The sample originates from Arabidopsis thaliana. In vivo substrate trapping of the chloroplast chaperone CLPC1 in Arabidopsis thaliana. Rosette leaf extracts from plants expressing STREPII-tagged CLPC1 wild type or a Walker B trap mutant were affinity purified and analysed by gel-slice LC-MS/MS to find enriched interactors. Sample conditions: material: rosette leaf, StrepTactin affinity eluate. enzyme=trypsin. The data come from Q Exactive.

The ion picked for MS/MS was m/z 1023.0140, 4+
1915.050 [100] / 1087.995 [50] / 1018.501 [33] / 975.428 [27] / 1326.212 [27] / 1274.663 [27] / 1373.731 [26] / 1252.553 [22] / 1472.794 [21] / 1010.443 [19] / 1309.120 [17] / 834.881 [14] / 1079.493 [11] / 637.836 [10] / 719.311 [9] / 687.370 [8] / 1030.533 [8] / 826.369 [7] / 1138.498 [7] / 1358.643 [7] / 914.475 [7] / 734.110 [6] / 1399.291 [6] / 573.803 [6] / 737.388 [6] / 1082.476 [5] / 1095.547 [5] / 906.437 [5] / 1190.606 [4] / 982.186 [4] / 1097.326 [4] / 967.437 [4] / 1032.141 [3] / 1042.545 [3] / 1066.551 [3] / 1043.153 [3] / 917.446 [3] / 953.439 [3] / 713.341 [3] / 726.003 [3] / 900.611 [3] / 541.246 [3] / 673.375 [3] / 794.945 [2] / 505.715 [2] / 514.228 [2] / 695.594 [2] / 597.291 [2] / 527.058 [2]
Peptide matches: {"YLLERITEQAGVVLTLDPKPIEGDWNGAGCHTNYSTK": "90%"}
Molecular formula: C181H282N48O58S
Monoisotopic mass: 4088.0313 Da
Precursor error: -1.1 ppm
Intensity explained: 76%
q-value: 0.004
Observed mass: 4088.027 Da
What each peak is: 505.72 y9++, 541.25 y10++, 573.80 b9++, 637.84 b11++, 687.37 b12++, 713.34 y6, 975.43 y18++, 1010.44 y9, 1018.50 precursor-H2O++++, 1079.49 y20-NH3++, 1088.00 y20++, 1138.50 y11, 1252.55 y12, 1274.66 b11, 1309.12 y24++, 1326.21 b24++, 1358.64 y25++, 1373.73 b12, 1472.79 b13, 1915.05 b17